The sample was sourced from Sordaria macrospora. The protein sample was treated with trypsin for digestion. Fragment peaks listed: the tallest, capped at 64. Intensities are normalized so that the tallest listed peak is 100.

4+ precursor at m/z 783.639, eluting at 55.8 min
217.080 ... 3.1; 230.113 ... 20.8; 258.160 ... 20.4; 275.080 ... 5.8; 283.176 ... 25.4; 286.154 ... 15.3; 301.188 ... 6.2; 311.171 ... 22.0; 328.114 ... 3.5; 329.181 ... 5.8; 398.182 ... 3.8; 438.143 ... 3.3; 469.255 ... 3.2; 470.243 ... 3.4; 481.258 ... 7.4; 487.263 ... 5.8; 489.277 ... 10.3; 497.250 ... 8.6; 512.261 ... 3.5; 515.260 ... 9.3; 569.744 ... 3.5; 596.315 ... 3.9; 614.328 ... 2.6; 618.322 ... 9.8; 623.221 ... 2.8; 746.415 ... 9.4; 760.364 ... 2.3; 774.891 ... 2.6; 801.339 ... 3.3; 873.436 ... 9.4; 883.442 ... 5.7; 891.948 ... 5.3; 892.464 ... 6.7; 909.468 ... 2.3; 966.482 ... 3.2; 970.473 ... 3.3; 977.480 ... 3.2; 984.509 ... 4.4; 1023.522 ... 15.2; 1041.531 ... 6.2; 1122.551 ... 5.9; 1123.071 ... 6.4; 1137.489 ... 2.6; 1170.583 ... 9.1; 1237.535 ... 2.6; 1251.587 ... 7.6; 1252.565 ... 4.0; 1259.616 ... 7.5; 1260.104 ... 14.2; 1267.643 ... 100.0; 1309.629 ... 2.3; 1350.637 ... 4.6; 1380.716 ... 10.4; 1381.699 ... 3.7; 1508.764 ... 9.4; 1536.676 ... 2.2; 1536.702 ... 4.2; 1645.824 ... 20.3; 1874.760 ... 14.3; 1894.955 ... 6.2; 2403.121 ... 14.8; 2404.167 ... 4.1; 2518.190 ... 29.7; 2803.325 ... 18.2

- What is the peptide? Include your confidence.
    AGTVWVNC(+57.02)YNALHHQLPFGGYKESGIGR	99%

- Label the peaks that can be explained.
    217.080 int. ES
  230.113 b3+
  258.160 int. VW-CO
  275.080 int. NC(+57.02)
  286.154 int. VW
  301.188 a4+
  311.171 b4-H2O+
  329.181 b4+
  438.143 int. NC(+57.02)Y
  487.263 a5+
  489.277 y5+
  497.250 b5-H2O+
  512.261 y10++
  515.260 b5+
  596.315 b6-H2O+
  614.328 b6+
  618.322 y6+
  746.415 y7+
  883.442 y16-NH3++
  891.948 y16++
  892.464 y8-NH3+
  909.468 y8+
  966.482 y9+
  1023.522 y10+
  1122.551 y20++
  1170.583 y11+
  1259.616 y22++
  1267.643 y12+
  1380.716 y13+
  1508.764 y14+
  1645.824 y15+
  2404.167 y21+
  2518.190 y22+
  2803.325 y24+

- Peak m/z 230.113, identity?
  The peak at m/z 230.113 is the ion b3+, which here means the first 3 residues (AGT), charge 1+.

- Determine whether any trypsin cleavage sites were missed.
  1; cleavage was missed after K22.

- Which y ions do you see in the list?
  y5, y6, y7, y8, y9, y10, y11, y12, y13, y14, y15, y16, y20, y21, y22 and y24.

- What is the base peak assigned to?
  At m/z 1267.643: y12+, corresponding to the last 12 residues (PFGGYKESGIGR), charge 1+.